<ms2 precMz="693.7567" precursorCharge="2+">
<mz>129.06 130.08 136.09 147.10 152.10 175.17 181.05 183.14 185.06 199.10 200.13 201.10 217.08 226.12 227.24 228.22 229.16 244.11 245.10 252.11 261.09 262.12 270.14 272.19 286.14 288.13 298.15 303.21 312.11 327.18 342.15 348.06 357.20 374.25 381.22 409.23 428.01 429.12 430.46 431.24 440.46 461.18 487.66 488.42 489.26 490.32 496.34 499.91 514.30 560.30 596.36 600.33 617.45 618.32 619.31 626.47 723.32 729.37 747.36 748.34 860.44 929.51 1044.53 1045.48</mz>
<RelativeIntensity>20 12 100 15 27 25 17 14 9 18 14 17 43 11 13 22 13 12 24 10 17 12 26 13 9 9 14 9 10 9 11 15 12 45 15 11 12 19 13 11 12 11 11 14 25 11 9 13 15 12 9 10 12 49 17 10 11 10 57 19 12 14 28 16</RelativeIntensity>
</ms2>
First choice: DEDS(+79.97)LEEDAQR
Conf.: near certain
Modifications: phosphorylation on S4
Calculated monoisotopic mass: 1385.4984 Da
Protein: NAC-alpha domain-containing protein 1 (Nacad, Q5SWP3)
Organism: Mus musculus
Peak labels:
175.17  y1
217.08  a2
245.10  b2
286.14  y2-NH3
303.21  y2
342.15  b3-H2O
357.20  y3-NH3
374.25  y3
429.12  b4-H3PO4
489.26  y4
490.32  y4+i
514.30  y8^2
600.33  y5-H2O
618.32  y5
619.31  y5+i
729.37  y6-H2O
747.36  y6
748.34  y6+i
860.44  y7
929.51  y8-H3PO4
1044.53  y9-H3PO4
1045.48  y9-H3PO4+i

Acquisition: Species sampled: Mus musculus. The experiment used Orbitrap Fusion Lumos as its mass spectrometer. Fragment m/z values are accurate only to about 0.5.